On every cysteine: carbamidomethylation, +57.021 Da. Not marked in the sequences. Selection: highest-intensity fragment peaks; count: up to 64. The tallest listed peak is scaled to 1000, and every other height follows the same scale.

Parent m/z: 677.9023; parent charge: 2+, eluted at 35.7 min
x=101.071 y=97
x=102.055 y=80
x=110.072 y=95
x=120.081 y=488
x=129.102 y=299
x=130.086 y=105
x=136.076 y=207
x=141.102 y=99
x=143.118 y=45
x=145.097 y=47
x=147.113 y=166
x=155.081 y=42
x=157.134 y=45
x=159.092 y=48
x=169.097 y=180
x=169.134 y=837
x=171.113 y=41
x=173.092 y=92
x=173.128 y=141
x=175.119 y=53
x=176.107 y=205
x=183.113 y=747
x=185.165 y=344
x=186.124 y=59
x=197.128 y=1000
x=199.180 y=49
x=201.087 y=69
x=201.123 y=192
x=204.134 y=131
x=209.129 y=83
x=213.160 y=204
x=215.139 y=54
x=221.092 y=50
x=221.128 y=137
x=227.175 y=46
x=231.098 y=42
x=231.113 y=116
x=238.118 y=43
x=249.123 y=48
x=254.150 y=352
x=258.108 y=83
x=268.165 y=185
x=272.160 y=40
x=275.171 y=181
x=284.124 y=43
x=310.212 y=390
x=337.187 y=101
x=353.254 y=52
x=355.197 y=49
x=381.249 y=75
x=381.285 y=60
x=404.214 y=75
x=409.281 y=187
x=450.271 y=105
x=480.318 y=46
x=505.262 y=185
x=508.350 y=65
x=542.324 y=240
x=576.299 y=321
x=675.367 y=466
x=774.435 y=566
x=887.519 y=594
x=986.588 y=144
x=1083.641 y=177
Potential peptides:
1. LSAPVIVVATEAGK (0.99)
Modifications: none
Theoretical neutral mass: 1353.7868 Da
Precursor error: +2.4 ppm
Explained intensity: 81%
Bond coverage: 12 of 13
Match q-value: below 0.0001
Protein match: Pyruvate kinase (pykF, B6EM22)
Protein positions: 369-382
Organism: Aliivibrio salmonicida
Observed mass: 1353.790 Da
Matched peaks: 102.055 = immonium E, 129.102 = y1-H2O, 130.086 = y1-NH3, 141.102 = int(AP-CO), 143.118 = int(VA-CO), 145.097 = int(AT-CO), 147.113 = y1, 155.081 = int(AT-H2O), 169.097 = int(AP), 169.134 = int(PV-CO), 171.113 = int(VA), 173.092 = int(AT), 173.128 = a2, 183.113 = b2-H2O, 185.165 = int(VI-CO), 186.124 = y2-H2O, 197.128 = int(PV), 201.087 = int(EA), 201.123 = b2, 204.134 = y2, 213.160 = int(VI), 231.098 = int(TE), 254.150 = b3-H2O, 258.108 = int(EAG), 268.165 = int(APV), 272.160 = b3, 275.171 = y3, 310.212 = int(PVI), 355.197 = int(SAPV), 381.249 = int(APVI), 404.214 = y4, 409.281 = int(PVIV), 450.271 = b5-H2O, 505.262 = y5, 508.350 = int(PVIVV), 542.324 = y11++, 576.299 = y6, 675.367 = y7, 774.435 = y8, 887.519 = y9, 986.588 = y10, 1083.641 = y11

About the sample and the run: organism=Aliivibrio salmonicida LFI1238. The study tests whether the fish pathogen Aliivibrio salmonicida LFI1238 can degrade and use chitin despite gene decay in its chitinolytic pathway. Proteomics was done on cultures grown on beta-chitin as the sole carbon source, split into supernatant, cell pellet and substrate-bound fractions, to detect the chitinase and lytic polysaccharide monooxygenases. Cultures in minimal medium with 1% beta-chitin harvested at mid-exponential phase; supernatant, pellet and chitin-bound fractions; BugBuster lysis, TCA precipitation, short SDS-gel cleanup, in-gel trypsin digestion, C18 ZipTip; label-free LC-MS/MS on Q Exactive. Protease for the digest: trypsin. Instrument used: Q Exactive. Fragmentation used: HCD.